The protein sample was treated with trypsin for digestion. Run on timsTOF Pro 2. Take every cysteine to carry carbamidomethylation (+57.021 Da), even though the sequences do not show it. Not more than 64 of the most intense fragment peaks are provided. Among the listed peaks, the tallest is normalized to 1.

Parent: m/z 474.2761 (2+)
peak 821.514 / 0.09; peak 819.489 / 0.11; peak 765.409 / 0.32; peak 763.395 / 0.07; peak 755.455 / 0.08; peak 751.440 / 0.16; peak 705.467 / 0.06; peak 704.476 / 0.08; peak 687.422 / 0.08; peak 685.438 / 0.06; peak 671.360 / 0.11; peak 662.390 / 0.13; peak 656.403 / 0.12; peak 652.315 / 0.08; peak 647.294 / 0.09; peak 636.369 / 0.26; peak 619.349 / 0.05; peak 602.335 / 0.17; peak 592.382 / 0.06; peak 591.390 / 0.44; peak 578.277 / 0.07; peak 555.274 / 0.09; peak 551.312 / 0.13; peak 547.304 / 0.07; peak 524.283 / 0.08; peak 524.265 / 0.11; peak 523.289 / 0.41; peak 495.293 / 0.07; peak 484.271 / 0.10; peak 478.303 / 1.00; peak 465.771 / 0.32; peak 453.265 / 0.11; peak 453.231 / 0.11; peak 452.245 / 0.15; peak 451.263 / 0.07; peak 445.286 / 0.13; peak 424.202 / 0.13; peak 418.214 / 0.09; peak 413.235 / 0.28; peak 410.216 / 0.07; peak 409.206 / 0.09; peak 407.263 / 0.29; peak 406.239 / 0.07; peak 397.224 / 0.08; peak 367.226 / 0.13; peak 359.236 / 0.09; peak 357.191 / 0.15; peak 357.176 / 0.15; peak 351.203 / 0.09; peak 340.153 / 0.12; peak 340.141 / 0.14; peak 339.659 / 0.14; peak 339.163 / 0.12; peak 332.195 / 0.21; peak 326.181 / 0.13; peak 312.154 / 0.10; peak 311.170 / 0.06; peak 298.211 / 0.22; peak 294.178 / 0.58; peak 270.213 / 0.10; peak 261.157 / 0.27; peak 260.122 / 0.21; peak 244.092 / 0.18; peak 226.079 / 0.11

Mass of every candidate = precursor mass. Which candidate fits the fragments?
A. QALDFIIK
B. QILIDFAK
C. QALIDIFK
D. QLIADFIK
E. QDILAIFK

E

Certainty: 0.99
Peak labels: y4 = 478.303; y2 = 294.178; y5 = 591.390; b5-H2O = 523.289; parent-NH3 2+ = 465.771; y3 = 407.263; IF internal = 261.157; b6-H2O = 636.369; ILA internal = 298.211; AIF internal = 332.195; b2 = 244.092; b3 = 357.176; b4-H2O = 452.245; b3-H2O = 339.163; b3-NH3 = 340.153; b5-NH3 = 524.265; b4-NH3 = 453.231; b2-H2O = 226.079; y7 = 819.489; y6 = 704.476